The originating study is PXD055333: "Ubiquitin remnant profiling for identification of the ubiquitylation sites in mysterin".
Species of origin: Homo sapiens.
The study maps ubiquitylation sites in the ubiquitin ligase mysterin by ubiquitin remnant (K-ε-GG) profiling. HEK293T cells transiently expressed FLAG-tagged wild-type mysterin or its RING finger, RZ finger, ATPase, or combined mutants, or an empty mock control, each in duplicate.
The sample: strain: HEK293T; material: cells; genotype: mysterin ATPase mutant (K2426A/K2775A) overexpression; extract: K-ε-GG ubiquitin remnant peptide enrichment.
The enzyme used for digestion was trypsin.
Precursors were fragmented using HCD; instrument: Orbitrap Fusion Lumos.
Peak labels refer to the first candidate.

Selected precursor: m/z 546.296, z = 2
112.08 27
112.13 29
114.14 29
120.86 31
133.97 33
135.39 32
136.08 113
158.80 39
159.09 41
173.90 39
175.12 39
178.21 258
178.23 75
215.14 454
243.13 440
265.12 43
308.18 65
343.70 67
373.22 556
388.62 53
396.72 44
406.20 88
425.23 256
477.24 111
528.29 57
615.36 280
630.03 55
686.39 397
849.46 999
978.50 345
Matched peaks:
Y immonium: 136.08
y(1): 175.12
a(2): 215.14
b(2): 243.13
y(4)^2+: 308.18
y(5)^2+: 343.70
y(3): 373.22
b(3): 406.20
y(6)^2+: 425.23
internal YAK[+114.0429]: 477.24
y(4): 615.36
y(5): 686.39
y(6): 849.46
y(7): 978.50
Proposed sequence: IEYAK[+114.0429]PTR, 0.99
Modified residues: a diglycine remnant of ubiquitin on K5
Elemental formula: C48H78N14O15
Calculated monoisotopic mass: 1090.5771 Da
Bond coverage: 6 of 7
Protein match: Heterogeneous nuclear ribonucleoprotein L (HNRNPL, P14866)
Neutral mass: 1090.577 Da
Order not shown by the fragments: P6-T7